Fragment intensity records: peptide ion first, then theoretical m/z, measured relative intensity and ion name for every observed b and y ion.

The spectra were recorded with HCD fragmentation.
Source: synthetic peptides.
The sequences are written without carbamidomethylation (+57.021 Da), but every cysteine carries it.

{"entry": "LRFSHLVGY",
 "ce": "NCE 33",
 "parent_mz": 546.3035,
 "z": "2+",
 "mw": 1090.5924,
 "mzs": [182.08,239.10,270.19,321.18,338.17,377.72,427.26,455.77,504.29,641.35,754.44,853.50,910.53],
 "intensities": [0.130,0.170,0.020,0.840,0.050,0.650,0.150,0.090,0.050,1.000,0.250,0.040,0.020],
 "assignment": ["y1","y2","b2","b5++","y3","b6++","b7++","b8++","b4","b5","b6","b7","b8"]}

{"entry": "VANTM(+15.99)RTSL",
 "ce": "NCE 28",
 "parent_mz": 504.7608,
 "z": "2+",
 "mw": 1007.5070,
 "mzs": [132.10,171.11,219.13,285.16,320.18,362.69,386.20,395.70,419.71,439.21,455.23,476.28,623.32,724.37,790.39,838.41,877.42,909.45],
 "intensities": [0.060,0.550,0.110,0.110,0.010,0.050,0.030,0.020,0.160,0.050,0.100,0.110,0.240,0.400,0.070,1.000,0.060,0.500],
 "assignment": ["y1","b2","y2","b3","y3","y6++","b4","b7++","y7++","b8++","y8++","y4","y5","y6","b7","y7","b8","y8"]}

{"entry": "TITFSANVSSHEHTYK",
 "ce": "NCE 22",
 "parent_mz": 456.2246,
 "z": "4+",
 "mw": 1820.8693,
 "mzs": [147.11,215.14,310.18,316.19,330.15,339.17,363.18,401.19,407.70,411.22,451.21,463.26,494.73,502.90,536.59,544.26,548.28,550.29,573.28,601.28,636.80,637.80,677.33,680.32,735.37,753.85,814.38,901.42,988.45],
 "intensities": [0.020,0.270,0.030,0.050,0.020,0.010,0.050,0.040,0.050,0.020,0.110,0.020,0.740,0.040,0.150,0.270,0.030,0.040,0.010,0.360,0.160,0.040,0.040,1.000,0.060,0.100,0.030,0.010,0.060],
 "assignment": ["y1","b2","y2","b3","y8+++","y5++","y9+++","y10+++","y6++","y3","y7++","b4","y8++","y13+++","y14+++","y9++","y4","b5","b11++","y10++","y11++","b12++","y5","y12++","b7","y13++","y6","y7","y8"]}

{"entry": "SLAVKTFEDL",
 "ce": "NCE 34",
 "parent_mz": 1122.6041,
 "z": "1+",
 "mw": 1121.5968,
 "mzs": [132.10,201.12,247.13,272.16,371.23,376.17,499.32,600.37,747.44,752.38,851.45,876.48,922.49,991.51],
 "intensities": [0.010,0.430,0.010,1.000,0.170,0.010,0.030,0.180,0.030,0.130,0.030,0.020,0.020,0.020],
 "assignment": ["y1","b2","y2","b3","b4","y3","b5","b6","b7","y6","y7","b8","y8","b9"]}

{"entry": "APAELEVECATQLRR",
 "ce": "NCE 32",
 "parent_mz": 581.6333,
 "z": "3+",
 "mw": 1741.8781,
 "mzs": [169.10,175.12,240.13,369.18,452.74,482.26,517.26,566.80,631.32,687.86,752.38,787.90,836.43],
 "intensities": [0.210,0.050,0.050,0.050,0.060,0.010,0.050,0.160,0.310,0.450,0.540,1.000,0.150],
 "assignment": ["b2","y1","b3","b4","y7++","b5","y8++","y9++","y10++","y11++","y12++","y13++","y14++"]}

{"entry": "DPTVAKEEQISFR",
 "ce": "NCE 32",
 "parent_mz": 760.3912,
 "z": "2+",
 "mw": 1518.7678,
 "mzs": [175.12,213.09,314.13,322.19,409.22,413.20,484.24,518.77,522.30,554.29,603.83,612.34,650.36,654.35,702.88,741.38,779.40,870.42,908.45,998.48,1036.54,1107.58,1206.65,1307.70],
 "intensities": [0.080,0.100,0.380,0.040,0.130,0.090,0.120,0.100,0.060,0.130,0.150,0.010,0.130,0.150,1.000,0.030,0.220,0.020,0.450,0.010,0.410,0.680,0.160,0.070],
 "assignment": ["y1","b2","b3","y2","y3","b4","b5","y8++","y4","y9++","y10++","b6","y5","y11++","y12++","b7","y6","b8","y7","b9","y8","y9","y10","y11"]}

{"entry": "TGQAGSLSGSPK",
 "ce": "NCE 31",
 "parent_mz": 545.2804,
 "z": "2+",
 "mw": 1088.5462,
 "mzs": [147.11,159.08,244.17,287.14,331.20,358.17,366.70,388.22,415.19,466.25,475.25,494.76,502.23,588.34,615.31,675.37,732.39,759.36,803.43,846.40,931.48,988.51],
 "intensities": [0.050,0.260,0.270,0.500,0.050,0.170,0.010,0.100,0.020,0.080,0.290,0.030,0.010,0.180,0.020,0.170,1.000,0.020,0.990,0.020,0.070,0.050],
 "assignment": ["y1","b2","y2","b3","y3","b4","y8++","y4","b5","y10++","y5","y11++","b6","y6","b7","y7","y8","b9","y9","b10","y10","y11"]}

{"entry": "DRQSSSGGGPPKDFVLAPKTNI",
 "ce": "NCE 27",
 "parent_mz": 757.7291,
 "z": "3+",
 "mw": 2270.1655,
 "mzs": [132.10,246.14,272.14,347.19,400.19,416.68,465.21,475.29,487.23,513.73,572.34,574.26,577.78,635.29,643.38,661.29,708.83,718.31,756.46,775.33,814.90,832.35,850.42,855.53,898.95,929.41,963.00,1000.53,1002.60,1013.52,1070.54,1117.63,1154.55,1342.77],
 "intensities": [0.020,0.050,0.050,0.120,0.030,0.020,0.070,0.050,0.040,0.030,0.790,0.050,0.060,0.480,0.260,0.070,0.290,0.070,0.300,0.120,0.350,0.550,1.000,0.090,0.030,0.080,0.200,0.030,0.090,0.070,0.020,0.060,0.020,0.020],
 "assignment": ["y1","y2","b2","y3","b3","b9++","b10++","y4","b4","b11++","y5","b5","b12++","b13++","y6","b6","b14++","b7","y7","b8","b16++","b9","b17++","y8","b18++","b10","b19++","y20++","y9","b20++","b21++","y10","b12","y12"]}

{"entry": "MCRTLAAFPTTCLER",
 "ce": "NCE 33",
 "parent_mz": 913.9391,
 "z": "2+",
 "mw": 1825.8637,
 "mzs": [175.12,292.08,448.18,662.31,678.32,733.35,768.40,804.39,876.42,951.45,1023.49,1094.53,1165.57,1250.60,1278.65,1379.70,1652.76],
 "intensities": [1.000,0.310,0.420,0.120,0.130,0.140,0.140,0.260,0.850,0.720,0.450,0.500,0.530,0.090,0.410,0.510,0.310],
 "assignment": ["y1","b2","b3","b5","y5","b6","y13++","b7","y7","b8","y8","y9","y10","b11","y11","y12","b14"]}

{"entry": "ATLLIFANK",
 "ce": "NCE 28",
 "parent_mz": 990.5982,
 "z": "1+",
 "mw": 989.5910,
 "mzs": [147.11,261.16,286.18,332.19,399.26,479.26,512.34,592.35,659.41,705.43,730.45,818.51,844.49,919.56],
 "intensities": [0.020,0.190,0.250,0.330,1.000,0.910,0.450,0.350,0.230,0.170,0.160,0.090,0.040,0.020],
 "assignment": ["y1","y2","b3","y3","b4","y4","b5","y5","b6","y6","b7","y7","b8","y8"]}

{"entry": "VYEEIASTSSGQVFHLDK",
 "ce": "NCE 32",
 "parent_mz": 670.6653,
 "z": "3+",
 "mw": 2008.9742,
 "mzs": [147.11,262.14,263.14,375.22,392.18,443.74,472.25,512.28,515.77,521.22,559.29,609.81,634.31,653.33,659.35,688.84,705.35,745.39,758.42,792.38,809.91,874.43,874.93,886.48,932.44,943.50,955.96,1030.53,1117.56,1218.61,1252.57,1305.64,1376.68,1489.76,1618.81],
 "intensities": [0.180,0.380,1.000,0.370,0.250,0.020,0.040,0.580,0.100,0.270,0.180,0.200,0.060,0.310,0.680,0.410,0.040,0.190,0.340,0.040,0.140,0.140,0.170,0.110,0.030,0.480,0.050,0.550,0.670,0.410,0.090,0.610,0.440,0.060,0.020],
 "assignment": ["y1","y2","b2","y3","b3","y7++","y8++","y4","y9++","b4","y10++","y11++","b5","y12++","y5","y13++","b6","y14++","y6","b7","y15++","y16++","b16++","y7","b17++","y8","y17++","y9","y10","y11","b12","y12","y13","y14","y15"]}

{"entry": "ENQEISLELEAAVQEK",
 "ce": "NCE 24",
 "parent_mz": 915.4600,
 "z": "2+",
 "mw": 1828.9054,
 "mzs": [147.11,244.09,276.16,372.15,404.21,501.19,503.28,574.32,614.28,645.36,701.31,774.40,793.92,814.39,887.48,943.44,1016.53,1056.52,1129.61,1185.56,1216.64,1256.60,1327.64,1329.73,1426.71,1458.77,1586.83],
 "intensities": [0.020,0.030,0.050,0.120,0.190,0.280,0.150,0.140,0.190,0.180,0.050,0.140,0.070,0.050,0.280,0.050,0.430,0.040,0.250,0.040,1.000,0.020,0.030,0.320,0.020,0.140,0.020],
 "assignment": ["y1","b2","y2","b3","y3","b4","y4","y5","b5","y6","b6","y7","y14++","b7","y8","b8","y9","b9","y10","b10","y11","b11","b12","y12","b13","y13","y14"]}